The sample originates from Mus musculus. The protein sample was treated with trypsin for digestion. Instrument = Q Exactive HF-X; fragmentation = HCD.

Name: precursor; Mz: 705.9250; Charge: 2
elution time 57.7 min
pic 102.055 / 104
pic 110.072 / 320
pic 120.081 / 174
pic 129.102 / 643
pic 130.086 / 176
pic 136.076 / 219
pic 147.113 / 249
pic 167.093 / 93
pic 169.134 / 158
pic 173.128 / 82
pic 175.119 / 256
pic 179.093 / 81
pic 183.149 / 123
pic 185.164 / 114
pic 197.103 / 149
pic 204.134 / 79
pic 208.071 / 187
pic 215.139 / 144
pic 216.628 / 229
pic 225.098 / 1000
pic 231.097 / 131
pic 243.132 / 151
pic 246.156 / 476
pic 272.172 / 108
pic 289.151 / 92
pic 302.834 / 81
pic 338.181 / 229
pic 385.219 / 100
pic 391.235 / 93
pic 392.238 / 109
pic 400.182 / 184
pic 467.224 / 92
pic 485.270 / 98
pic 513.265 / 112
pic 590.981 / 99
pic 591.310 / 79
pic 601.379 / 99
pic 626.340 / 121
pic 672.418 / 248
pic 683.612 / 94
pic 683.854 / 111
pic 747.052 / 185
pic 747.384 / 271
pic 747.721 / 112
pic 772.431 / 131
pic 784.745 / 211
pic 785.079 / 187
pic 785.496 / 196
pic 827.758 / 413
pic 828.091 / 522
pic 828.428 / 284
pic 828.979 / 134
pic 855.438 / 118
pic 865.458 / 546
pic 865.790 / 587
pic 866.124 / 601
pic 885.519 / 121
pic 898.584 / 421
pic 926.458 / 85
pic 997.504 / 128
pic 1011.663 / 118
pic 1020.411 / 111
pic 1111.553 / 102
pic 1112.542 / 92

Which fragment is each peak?
147.113 [y1 +K]; 601.379 [y5]; 672.418 [y6 +A]; 785.496 [y7 +L]; 898.584 [y8 +L]; 1011.663 [y9 +I]; 400.182 [b4]; 513.265 [b5 +I]; 130.086 [y1-NH3]; 129.102 [a2]; 485.270 [a5]

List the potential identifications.
VGDQILLAIRGQK
Confidence: firm

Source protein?
Large ribosomal subunit protein uL14m (Mrpl14, Q9D1I6), residues 69 to 81.